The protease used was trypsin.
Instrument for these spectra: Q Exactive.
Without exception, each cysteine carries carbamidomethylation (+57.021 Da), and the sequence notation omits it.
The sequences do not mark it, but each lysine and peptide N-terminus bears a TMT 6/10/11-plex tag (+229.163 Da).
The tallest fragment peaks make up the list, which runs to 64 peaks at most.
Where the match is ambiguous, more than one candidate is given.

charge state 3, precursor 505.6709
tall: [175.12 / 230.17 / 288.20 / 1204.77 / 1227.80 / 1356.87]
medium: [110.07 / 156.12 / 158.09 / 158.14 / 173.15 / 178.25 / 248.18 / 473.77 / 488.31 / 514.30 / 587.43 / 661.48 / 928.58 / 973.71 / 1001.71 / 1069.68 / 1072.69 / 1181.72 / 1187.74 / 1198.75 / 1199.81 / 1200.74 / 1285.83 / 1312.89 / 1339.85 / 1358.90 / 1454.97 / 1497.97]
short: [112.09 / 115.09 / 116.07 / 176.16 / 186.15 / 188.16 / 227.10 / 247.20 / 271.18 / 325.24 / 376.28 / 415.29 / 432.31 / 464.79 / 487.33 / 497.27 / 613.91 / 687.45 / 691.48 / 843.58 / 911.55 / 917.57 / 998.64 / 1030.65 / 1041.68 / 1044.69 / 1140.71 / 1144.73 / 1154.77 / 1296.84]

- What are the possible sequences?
  KGKPELR
Match probability: 95%
Other candidates: n/a

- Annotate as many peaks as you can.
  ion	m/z
R-NH3 immonium	112.09
y1-NH3	158.09
y1	175.12
intact tag	230.17
y2-NH3	271.18
y2	288.20
y6++	464.79
y4-NH3	497.27
y4	514.30
b1	587.43
y6-NH3	911.55
y6	928.58
a3	973.71
b3	1001.71
a5	1199.81
b5	1227.80

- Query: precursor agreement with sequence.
  Calc. m/z 505.6710, error -0.3 ppm.